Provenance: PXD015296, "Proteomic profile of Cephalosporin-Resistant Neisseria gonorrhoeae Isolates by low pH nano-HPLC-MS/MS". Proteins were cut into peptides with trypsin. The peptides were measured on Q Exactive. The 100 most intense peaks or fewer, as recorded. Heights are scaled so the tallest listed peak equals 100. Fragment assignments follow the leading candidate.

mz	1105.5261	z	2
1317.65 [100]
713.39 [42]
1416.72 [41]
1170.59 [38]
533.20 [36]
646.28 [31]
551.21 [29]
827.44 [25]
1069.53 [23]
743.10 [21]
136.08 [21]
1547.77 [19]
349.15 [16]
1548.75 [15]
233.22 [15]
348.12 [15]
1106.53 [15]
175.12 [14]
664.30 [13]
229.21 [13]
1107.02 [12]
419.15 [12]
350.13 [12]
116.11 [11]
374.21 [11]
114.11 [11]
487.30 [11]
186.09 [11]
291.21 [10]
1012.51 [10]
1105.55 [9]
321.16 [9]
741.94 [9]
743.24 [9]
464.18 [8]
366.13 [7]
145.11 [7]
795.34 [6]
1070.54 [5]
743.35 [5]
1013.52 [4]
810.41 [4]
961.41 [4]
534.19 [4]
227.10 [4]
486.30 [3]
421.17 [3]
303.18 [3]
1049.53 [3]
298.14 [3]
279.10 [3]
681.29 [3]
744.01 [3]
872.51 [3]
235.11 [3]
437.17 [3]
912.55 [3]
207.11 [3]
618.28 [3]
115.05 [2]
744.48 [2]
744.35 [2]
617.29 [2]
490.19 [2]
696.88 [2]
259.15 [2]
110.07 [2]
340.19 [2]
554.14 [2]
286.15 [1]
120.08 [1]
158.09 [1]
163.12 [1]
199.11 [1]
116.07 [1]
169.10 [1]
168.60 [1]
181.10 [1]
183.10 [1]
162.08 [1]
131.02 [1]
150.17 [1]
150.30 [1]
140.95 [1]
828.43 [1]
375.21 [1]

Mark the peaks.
{"175.12": "y1 +R", "303.18": "y2 +Q", "374.21": "y3 +A", "487.30": "y4 +L", "713.39": "y6 +PE", "827.44": "y7 +N", "1012.51": "y9 +NA", "1069.53": "y10 +G", "1170.59": "y11 +T", "1317.65": "y12 +F", "1416.72": "y13 +V", "1547.77": "y14 +M", "158.09": "y1-NH3", "286.15": "y2-NH3", "810.41": "y7-NH3", "186.09": "internal NA", "199.11": "internal PE-CO", "207.11": "internal AY-CO", "227.10": "internal PE", "235.11": "internal AY", "279.10": "internal YD", "340.19": "internal PEL", "348.12": "internal YDS-H2O", "350.13": "internal AYD", "366.13": "internal YDS", "437.17": "internal AYDS", "120.08": "imm F", "136.08": "imm Y", "114.11": "reporter", "116.11": "reporter", "375.21": "y3 13C"}

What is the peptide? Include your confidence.
1) [+42.0106]-AAYDSLMVFTGNANPELAQR (confident, 99%)